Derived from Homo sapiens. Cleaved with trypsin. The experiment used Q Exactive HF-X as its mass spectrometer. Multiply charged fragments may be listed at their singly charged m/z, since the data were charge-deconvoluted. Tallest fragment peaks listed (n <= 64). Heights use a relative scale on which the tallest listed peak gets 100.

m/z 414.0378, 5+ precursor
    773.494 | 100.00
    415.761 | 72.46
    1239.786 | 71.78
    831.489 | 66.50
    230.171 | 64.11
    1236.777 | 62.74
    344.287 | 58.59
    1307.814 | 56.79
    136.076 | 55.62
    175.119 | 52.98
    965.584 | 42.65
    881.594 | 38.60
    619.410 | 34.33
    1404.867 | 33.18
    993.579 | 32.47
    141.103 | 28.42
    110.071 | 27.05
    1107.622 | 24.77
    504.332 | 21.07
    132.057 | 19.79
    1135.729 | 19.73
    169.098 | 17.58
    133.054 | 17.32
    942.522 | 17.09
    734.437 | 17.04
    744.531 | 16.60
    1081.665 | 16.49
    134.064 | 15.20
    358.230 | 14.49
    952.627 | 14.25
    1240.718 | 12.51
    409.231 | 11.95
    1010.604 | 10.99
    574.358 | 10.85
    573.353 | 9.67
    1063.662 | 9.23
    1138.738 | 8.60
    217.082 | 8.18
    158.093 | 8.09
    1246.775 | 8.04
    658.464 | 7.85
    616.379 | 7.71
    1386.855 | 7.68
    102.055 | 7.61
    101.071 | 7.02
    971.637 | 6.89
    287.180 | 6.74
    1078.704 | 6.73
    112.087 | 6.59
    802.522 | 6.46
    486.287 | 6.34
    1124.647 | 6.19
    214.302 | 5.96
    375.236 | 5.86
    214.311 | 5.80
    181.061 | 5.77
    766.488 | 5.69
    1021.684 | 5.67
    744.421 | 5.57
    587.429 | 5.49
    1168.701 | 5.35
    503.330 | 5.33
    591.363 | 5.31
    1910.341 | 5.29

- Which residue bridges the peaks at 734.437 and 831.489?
  Gap of 97.052 observed, consistent with residue mass 97.053 for proline (P).

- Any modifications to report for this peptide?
  Yes. To report: a TMT 6/10/11-plex tag on the N-terminus, a TMT 6/10/11-plex tag on K1 and a TMT 6/10/11-plex tag on K11.

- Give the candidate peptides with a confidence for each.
  [TMT6plex]-K[TMT6plex]ADGYNQPDSK[TMT6plex]R (very strong, 99%)

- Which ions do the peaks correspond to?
  101.071: immonium Q, 112.087: immonium R-NH3, 136.076: immonium Y, 158.093: y(1)-NH3, 175.119: y(1), 230.171: tag ion, 415.761: b(4)²⁺, 587.429: b(1), 619.410: y(3), 658.464: b(2), 734.437: y(4), 773.494: b(3), 831.489: y(5), 942.522: y(6)-NH3, 965.584: a(5), 993.579: b(5), 1107.622: b(6)

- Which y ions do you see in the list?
  y1, y3, y4 and y5.

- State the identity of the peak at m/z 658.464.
  You are looking at b(2) at m/z 658.464, which corresponds to the first 2 residues (KA), charge 1+.

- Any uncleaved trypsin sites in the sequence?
  The chain stayed uncut after K1 and K11, which makes 2.

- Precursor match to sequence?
  The calculated m/z is 414.0378, so the error is +0.1 ppm.